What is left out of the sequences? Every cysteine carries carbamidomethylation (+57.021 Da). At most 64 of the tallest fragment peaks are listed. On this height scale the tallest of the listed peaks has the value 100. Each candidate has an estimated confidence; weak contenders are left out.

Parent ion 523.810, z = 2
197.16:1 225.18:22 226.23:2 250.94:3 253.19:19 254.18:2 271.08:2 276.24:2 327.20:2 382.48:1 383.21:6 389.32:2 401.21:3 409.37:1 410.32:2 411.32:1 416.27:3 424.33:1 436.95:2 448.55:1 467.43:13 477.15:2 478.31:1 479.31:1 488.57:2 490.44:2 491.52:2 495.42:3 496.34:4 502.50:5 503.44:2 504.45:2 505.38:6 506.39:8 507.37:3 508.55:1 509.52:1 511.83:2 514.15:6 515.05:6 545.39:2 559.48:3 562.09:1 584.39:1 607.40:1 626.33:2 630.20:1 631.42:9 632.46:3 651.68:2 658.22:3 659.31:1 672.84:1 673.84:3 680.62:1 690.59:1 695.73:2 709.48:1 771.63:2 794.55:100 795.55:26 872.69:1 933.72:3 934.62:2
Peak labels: none made
Top hit: unidentified

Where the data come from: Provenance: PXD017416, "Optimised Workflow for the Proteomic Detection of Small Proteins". Species: Bacillus subtilis subsp. subtilis str. 168. Sample conditions: strain: 168 trp+; material: cells (intracellular proteins); extract: Lys-C digest; method: LTQ Orbitrap Elite, CID. These are CID spectra. Fragment masses are of low resolution, good to about 0.5 m/z.